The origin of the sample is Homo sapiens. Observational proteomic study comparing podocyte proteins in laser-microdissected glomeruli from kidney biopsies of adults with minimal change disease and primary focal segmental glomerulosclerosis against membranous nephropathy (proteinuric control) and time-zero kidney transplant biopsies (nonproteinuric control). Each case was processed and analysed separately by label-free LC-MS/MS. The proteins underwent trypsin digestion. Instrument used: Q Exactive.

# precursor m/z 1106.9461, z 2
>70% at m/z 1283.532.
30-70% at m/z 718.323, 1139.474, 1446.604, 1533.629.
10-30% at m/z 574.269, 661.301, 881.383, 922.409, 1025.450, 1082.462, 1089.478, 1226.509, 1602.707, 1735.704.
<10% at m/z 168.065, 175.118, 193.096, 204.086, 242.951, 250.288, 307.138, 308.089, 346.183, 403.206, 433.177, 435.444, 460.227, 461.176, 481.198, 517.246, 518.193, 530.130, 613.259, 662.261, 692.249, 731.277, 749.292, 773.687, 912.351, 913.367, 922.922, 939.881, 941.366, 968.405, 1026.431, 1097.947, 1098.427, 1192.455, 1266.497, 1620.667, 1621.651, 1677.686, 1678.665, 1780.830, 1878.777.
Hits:
1. GGGYGSGGSSYGSGGGSYGSGGGGGGGR (near certain, 99%)
Mods: none
Theoretical neutral mass: 2211.8802 Da
Precursor error: -1.1 ppm
Matched intensity: 77%
Bond coverage: 20 of 27
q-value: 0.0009
Protein match: Keratin, type II cytoskeletal 1 (KRT1, P04264)
Taxon: Homo sapiens
Precursor neutral mass: 2211.878 Da
Matched peaks: y17 at 1283.532, y15 at 1139.474, y10 at 718.323, y18 at 1446.604, y19 at 1533.629, y16 at 1226.509, y14 at 1082.462, y11 at 881.383, y8 at 574.269, y9 at 661.301, y13 at 1025.450, y12 at 968.405, y21 at 1677.686, y20 at 1620.667, b21-H2O at 1678.665, p-NH3++ at 1098.427, y5 at 403.206, y7 at 517.246, y6 at 460.227, b11-H2O at 912.351, b9-H2O at 662.261, y17-NH3 at 1266.497, b6-H2O at 461.176, y1 at 175.118, y24 at 1878.777, b10-H2O at 749.292, y24++ at 939.881, b7-H2O at 518.193, p-H2O++ at 1097.947, y4 at 346.183